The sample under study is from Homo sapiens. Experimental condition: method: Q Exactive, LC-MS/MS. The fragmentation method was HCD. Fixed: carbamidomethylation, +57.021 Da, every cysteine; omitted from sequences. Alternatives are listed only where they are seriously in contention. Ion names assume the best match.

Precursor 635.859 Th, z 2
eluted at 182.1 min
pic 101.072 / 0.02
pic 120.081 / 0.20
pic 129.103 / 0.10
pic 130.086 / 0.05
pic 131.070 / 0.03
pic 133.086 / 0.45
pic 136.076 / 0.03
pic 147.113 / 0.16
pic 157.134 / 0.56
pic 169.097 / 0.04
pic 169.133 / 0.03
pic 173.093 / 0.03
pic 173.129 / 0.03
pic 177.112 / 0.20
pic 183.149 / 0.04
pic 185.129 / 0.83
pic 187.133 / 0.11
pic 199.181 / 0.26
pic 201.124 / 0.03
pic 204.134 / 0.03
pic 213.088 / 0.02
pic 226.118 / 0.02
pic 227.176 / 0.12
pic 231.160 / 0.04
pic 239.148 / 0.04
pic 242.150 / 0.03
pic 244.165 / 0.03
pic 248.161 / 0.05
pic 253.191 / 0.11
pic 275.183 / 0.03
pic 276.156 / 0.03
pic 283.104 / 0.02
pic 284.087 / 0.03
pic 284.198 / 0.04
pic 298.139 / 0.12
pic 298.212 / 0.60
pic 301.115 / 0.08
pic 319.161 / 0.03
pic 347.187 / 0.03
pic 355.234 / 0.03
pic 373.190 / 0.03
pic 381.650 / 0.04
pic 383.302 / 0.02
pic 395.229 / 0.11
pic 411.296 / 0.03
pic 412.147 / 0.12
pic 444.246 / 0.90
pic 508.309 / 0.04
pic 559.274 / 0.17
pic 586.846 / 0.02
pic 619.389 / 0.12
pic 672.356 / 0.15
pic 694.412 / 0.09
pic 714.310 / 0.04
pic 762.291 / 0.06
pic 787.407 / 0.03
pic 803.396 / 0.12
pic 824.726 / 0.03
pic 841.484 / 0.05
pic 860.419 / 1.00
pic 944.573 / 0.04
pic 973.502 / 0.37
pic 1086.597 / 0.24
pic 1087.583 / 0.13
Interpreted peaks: y1 +K = 147.113; y2 +E = 276.156; y4 +PA = 444.246; y5 +D = 559.274; y6 +L = 672.356; y7 +M = 803.396; y8 +G = 860.419; y9 +L = 973.502; y10 +L = 1086.597; b2 +AI = 185.129; b3 +L = 298.212; b4 +L = 411.296; y1-H2O = 129.103; y1-NH3 = 130.086; a2 = 157.134; a4 = 383.302; internal-PA = 169.097; internal-IL-CO = 199.181; internal-DP = 213.088; internal-IL = 227.176; internal-LLG = 284.198; internal-PAE = 298.139
Candidate peptides:
  AILLGMLDPAEK, secure, 99%
Formula: C57H99N13O17S
Calculated mass: 1269.7003 Da
Cleavages seen: 9 of 11
Protein match: Peroxiredoxin-6 (PRDX6, P30041)
Residues: 111-122
Precursor neutral mass: 1269.703 Da
Stretches of unproven order: A1-I2, P9-A10